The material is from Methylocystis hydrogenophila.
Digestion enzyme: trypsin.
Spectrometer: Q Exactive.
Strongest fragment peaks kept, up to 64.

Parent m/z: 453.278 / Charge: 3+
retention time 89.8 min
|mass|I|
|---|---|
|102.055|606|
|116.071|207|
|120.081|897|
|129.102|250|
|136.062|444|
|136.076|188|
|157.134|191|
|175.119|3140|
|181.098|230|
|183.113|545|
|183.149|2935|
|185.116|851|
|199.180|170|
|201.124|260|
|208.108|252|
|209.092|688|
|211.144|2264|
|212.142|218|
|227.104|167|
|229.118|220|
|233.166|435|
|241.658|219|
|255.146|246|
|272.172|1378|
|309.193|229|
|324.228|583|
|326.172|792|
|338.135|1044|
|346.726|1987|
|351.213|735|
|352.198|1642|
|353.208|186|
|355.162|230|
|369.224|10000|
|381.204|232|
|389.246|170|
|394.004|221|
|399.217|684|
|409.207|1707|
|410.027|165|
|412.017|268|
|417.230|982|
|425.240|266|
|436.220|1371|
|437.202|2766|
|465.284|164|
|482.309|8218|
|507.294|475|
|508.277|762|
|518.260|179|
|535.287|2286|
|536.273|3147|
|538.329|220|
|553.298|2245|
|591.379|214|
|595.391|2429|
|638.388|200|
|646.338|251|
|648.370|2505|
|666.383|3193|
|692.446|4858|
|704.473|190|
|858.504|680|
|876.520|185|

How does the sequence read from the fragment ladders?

The precursor is at m/z 453.278, its charge is 3+, and its neutral mass is 1356.812 Da.

The y series goes from the C-terminus, and its starting value is water plus a proton (19.018):
y1 175.119: +156.101 = R
y2 272.172: +97.053 = P
y3 369.224: +97.052 = P
y4 482.309: +113.085 = L/I
y5 595.391: +113.082 = L/I
y6 692.446: +97.055 = P
Difference between MH+ and the last y ion: 665.37 = a gap that this step does not resolve

b series, read from the N-terminus, beginning at a proton (1.007):
b? 355.162: +354.155 = a gap that this step does not resolve
b? 553.298: +198.136 = tentatively V + V
b? 666.383: +113.085 = L/I
b? 876.520: +210.137 = perhaps L/I + P (order unknown)

So far the sequence reads [354.155][198.136]LPLLPPR, with masses in place of the unread parts. L = Leu or Ile.

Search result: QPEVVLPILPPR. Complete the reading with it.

QPE accounts for the 354.155 gap (calc. 354.154).
VV accounts for the 198.136 gap (calc. 198.137).
Calculated mass 1356.813 Da; observed 1356.812 Da.

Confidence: very high
Ion assignments: 102.055 (imm E) | 175.119 (y_1) | 183.149 (int(LP-CO)) | 185.116 (y_3 2+) | 201.124 (int(EV-CO)) | 208.108 (b_2-H2O) | 209.092 (b_2-NH3) | 211.144 (int(LP)) | 227.104 (int(PE)) | 229.118 (int(EV)) | 241.658 (y_4 2+) | 255.146 (y_2-NH3) | 272.172 (y_2) | 324.228 (int(LPI)) | 326.172 (int(PEV)) | 338.135 (b_3-NH3) | 346.726 (y_6 2+) | 351.213 (y_3-H2O) | 352.198 (y_3-NH3) | 355.162 (b_3) | 369.224 (y_3) | 425.240 (int(PEVV)) | 436.220 (b_4-H2O) | 437.202 (b_4-NH3) | 465.284 (y_4-NH3) | 482.309 (y_4) | 535.287 (b_5-H2O) | 536.273 (b_5-NH3) | 553.298 (b_5) | 595.391 (y_5) | 638.388 (a_6) | 648.370 (b_6-H2O) | 666.383 (b_6) | 692.446 (y_6) | 858.504 (b_8-H2O) | 876.520 (b_8)